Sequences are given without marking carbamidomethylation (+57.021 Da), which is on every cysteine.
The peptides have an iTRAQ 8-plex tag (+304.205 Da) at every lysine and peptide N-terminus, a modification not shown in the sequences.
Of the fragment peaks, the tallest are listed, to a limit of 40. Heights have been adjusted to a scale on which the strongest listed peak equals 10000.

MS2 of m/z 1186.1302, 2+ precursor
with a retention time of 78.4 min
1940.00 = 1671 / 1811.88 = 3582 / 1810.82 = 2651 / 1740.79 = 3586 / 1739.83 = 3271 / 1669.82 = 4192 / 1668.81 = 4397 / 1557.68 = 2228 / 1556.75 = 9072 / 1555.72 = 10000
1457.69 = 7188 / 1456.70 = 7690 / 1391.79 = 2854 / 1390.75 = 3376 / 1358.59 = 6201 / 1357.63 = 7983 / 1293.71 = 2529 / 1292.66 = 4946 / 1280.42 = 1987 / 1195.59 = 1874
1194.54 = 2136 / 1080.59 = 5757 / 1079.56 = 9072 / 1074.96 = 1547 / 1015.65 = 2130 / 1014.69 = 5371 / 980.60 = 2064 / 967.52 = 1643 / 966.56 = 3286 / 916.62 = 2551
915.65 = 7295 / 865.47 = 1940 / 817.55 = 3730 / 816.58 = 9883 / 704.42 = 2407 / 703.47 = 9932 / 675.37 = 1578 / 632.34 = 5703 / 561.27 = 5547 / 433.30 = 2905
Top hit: GAQAAIVVYDITNQETFAR - almost certain, 99%
Elemental formula: C98[13C]7H167N28[15N]O33
Share of listed intensity explained: 91%
Bonds covered: 11 of 18
Measured neutral mass: 2370.246 Da
Residues the ladder does not order: G1-A2, N13-R19
Ion assignments: 1555.72: y13+, 703.47: b5+, 816.58: b6+, 1079.56: y9+, 1556.75: y13+ 13C, 1357.63: y11+, 1456.70: y12+, 915.65: b7+, 1457.69: y12+ 13C, 1358.59: y11+ 13C, 1080.59: y9+ 13C, 632.34: b4+, 561.27: b3+, 1014.69: b8+, 1292.66: b10+, 1668.81: y14+, 1669.82: y14+ 13C, 817.55: b6+ 13C, 1740.79: y15+ 13C, 1811.88: y16+ 13C, 966.56: y8+, 1739.83: y15+, 433.30: b2+, 1810.82: y16+, 916.62: b7+ 13C, 1293.71: b10+ 13C, 704.42: b5+ 13C, 1194.54: y10+, 1015.65: b8+ 13C, 865.47: y7+, 1195.59: y10+ 13C, 967.52: y8+ 13C, 675.37: a5+

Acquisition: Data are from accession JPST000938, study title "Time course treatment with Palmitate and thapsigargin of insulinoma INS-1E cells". The sample was sourced from Rattus rattus. Conditions of this sample: material: INS-1E insulinoma cells; strain: INS-1E. Protease used: trypsin. For these measurements the instrument was LTQ Orbitrap Velos and fragmentation was done by CID. Low-resolution MS/MS; allow 0.5 m/z on fragment masses.